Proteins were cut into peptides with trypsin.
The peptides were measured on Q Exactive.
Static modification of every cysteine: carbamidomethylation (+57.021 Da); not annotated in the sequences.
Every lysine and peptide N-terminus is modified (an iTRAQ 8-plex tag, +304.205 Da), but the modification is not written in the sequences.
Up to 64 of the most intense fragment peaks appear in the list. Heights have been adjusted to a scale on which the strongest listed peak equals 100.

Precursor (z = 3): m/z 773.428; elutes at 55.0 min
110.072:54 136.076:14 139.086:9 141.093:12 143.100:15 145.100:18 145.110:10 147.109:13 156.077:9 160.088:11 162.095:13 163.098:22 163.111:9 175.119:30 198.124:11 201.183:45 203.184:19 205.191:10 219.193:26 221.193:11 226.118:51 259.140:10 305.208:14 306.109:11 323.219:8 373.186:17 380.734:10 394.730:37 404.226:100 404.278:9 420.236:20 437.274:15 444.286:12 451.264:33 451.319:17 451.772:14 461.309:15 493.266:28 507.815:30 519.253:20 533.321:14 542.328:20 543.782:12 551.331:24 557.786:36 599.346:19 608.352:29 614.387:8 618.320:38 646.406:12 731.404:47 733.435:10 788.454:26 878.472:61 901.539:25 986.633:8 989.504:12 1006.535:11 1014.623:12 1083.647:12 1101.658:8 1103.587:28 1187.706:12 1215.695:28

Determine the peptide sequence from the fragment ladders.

For precursor m/z 773.428 and charge 3+: neutral mass 2317.262 Da.

y ladder, starting at 19.018 for water plus a proton, read from the C-terminus:
y1 175.119: +156.101 = R
y(n) 404.226: +229.107 = maybe Q + T; order not shown
y(n) 519.253: +115.027 = D
y(n) 618.320: +99.067 = V
y(n) 731.404: +113.084 = L/I
y(n) 878.472: +147.068 = F
y(n) 1006.535: +128.063 = Q
y(n) 1103.587: +97.052 = P
Subtract the last y ion from the whole peptide (MH+): 1214.68 = a gap of unknown composition

The b ladder begins at 1.007 (a proton) and is read from the N-terminus:
b1 461.309: +460.302 = R with the terminal +304.21
b(n) 788.454: +327.145 = a gap of unknown composition
b(n) 901.539: +113.085 = L/I
b(n) 1014.623: +113.084 = L/I
b(n) 1101.658: +87.035 = S
b(n) 1215.695: +114.037 = N

Putting the steps together: R[327.145]LLSNPQFLVD[229.107]R. This is not a full sequence. L = Leu or Ile.

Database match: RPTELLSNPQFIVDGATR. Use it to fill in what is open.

327.145: PTE, 327.143 by calculation
229.107: GAT, 229.106 by calculation
Its calculated mass is 2317.270 Da, and the precursor gives 2317.262.

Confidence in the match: firm
Assigned peaks: 175.119 y1+; 404.226 y4+; 519.253 y5+; 618.320 y6+; 731.404 y7+; 878.472 y8+; 1006.535 y9+; 1103.587 y10+; 461.309 b1+; 788.454 b4+; 394.730 b4++; 901.539 b5+; 1014.623 b6+; 507.815 b6++; 1101.658 b7+; 551.331 b7++; 1215.695 b8+; 608.352 b8++; 259.140 y2-NH3+; 989.504 y9-NH3+; 543.782 y10-NH3++; 1083.647 b7-H2O+; 542.328 b7-H2O++; 599.346 b8-H2O++; 986.633 a6+; 1187.706 a8+; 198.124 internal-PQ-CO; 226.118 internal-PQ; 373.186 internal-PQF